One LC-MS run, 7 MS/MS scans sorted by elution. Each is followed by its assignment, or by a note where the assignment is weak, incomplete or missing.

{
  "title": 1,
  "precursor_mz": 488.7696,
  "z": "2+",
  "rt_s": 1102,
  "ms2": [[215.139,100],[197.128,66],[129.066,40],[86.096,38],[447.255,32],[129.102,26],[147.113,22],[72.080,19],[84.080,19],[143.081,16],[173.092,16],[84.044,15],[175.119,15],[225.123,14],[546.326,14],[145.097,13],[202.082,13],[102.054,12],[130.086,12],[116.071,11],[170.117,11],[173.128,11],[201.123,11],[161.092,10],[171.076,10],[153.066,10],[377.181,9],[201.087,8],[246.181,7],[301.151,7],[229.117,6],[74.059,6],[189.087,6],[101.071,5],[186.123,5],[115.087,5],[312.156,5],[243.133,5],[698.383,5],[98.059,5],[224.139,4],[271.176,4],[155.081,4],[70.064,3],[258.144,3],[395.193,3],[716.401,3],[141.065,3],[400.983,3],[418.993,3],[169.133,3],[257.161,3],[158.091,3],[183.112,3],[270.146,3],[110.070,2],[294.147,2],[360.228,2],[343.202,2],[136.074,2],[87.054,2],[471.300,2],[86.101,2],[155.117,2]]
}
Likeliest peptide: EISTVSNVK
Chance of being right: 90%
Runners-up: n/a
Error: +1.0 ppm | Intensity explained: 49% | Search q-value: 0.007
Ions assigned:
- 72.080: imm. V
- 74.059: imm. T
- 84.044: imm. E-H2O
- 84.080: imm. K-NH3
- 86.096: imm. L/I
- 87.054: imm. N
- 102.054: a1
- 129.102: y1-H2O
- 130.086: y1-NH3
- 147.113: y1
- 215.139: a2
- 225.123: b2-H2O
- 243.133: b2
- 246.181: y2
- 301.151: int VSN
- 312.156: b3-H2O
- 447.255: y4
- 546.326: y5

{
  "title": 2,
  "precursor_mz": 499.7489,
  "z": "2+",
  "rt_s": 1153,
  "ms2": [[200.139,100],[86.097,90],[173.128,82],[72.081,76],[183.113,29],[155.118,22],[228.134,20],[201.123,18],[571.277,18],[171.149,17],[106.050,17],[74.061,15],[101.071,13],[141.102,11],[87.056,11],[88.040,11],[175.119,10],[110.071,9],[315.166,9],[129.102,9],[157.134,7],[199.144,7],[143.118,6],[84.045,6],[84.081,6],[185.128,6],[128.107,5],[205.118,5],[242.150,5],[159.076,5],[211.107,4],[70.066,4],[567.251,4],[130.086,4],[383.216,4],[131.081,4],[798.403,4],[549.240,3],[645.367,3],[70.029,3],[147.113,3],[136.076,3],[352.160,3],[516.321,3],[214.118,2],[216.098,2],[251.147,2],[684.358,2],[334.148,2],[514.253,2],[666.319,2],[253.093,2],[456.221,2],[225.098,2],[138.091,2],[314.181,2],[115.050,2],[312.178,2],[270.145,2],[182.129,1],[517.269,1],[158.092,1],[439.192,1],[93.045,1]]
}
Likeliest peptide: NIVDHSQVS
Chance of being right: 25%
Runners-up: n/a
Ions assigned:
- 72.081: imm. V
- 84.045: imm. Q-NH3
- 86.097: imm. L/I
- 87.056: a1
- 88.040: y1-H2O
- 101.071: imm. Q
- 106.050: y1
- 110.071: imm. H
- 200.139: a2
- 205.118: y2
- 211.107: b2-NH3
- 216.098: int SQ
- 225.098: int HS
- 228.134: b2
- 253.093: int DH
- 315.166: y3-H2O
- 352.160: int VDH
- 439.192: int VDHS
- 666.319: b6

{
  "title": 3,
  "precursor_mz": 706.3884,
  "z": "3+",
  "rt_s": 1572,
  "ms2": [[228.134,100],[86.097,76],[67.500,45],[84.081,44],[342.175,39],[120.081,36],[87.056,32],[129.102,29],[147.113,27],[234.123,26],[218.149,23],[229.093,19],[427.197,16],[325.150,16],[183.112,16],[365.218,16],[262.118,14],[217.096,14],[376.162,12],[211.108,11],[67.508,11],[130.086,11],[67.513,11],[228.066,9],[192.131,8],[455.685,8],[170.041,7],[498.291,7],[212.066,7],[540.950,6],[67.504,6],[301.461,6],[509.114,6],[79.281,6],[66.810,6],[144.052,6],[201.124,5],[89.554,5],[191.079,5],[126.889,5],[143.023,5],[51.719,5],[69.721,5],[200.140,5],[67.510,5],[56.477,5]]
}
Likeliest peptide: unidentified

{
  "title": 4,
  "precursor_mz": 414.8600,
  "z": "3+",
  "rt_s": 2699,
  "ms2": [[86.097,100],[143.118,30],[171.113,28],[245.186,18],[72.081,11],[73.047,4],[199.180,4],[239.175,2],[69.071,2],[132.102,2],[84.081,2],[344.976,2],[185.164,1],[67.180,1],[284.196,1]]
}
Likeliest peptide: none found

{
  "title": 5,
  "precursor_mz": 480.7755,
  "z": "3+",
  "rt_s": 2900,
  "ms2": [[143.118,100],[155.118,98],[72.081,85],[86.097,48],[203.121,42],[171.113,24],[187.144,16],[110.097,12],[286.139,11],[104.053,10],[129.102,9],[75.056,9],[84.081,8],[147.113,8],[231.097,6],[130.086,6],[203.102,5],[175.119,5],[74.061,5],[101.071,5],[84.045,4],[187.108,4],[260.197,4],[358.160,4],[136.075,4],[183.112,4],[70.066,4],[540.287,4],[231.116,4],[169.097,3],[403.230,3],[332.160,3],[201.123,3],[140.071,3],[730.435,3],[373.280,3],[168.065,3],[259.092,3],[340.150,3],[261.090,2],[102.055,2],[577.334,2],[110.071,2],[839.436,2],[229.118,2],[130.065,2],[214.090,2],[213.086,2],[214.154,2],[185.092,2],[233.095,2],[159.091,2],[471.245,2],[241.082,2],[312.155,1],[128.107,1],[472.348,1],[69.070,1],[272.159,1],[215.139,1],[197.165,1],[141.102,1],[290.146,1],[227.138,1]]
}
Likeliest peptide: no confident match

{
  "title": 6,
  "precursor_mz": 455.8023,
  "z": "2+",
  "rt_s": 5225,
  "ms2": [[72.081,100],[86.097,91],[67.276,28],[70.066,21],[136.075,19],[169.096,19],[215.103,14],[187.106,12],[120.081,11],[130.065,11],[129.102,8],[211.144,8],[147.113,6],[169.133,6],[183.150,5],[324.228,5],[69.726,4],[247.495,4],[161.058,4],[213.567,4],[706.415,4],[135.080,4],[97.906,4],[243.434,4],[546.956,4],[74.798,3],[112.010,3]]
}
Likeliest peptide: no confident match

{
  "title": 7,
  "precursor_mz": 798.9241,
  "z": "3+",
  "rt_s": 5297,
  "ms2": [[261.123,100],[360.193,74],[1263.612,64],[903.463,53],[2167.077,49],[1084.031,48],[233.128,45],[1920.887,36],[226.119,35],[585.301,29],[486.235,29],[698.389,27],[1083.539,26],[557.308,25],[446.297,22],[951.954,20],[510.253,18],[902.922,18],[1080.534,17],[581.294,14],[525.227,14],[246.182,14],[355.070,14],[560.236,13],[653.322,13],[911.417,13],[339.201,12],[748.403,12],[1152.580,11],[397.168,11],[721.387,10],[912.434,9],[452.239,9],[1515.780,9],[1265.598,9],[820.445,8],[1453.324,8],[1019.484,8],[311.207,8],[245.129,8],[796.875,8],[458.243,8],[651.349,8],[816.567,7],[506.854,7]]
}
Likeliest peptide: not identified

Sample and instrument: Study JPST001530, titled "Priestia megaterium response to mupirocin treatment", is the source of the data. Taxonomy: Priestia megaterium NBRC 15308 = ATCC 14581. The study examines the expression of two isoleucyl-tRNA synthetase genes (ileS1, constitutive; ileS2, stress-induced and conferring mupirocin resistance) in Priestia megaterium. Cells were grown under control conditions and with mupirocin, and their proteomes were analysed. Experimental condition: strain: NBRC 15308 (ATCC 14581). The proteins underwent trypsin digestion. The spectra were recorded on Q Exactive.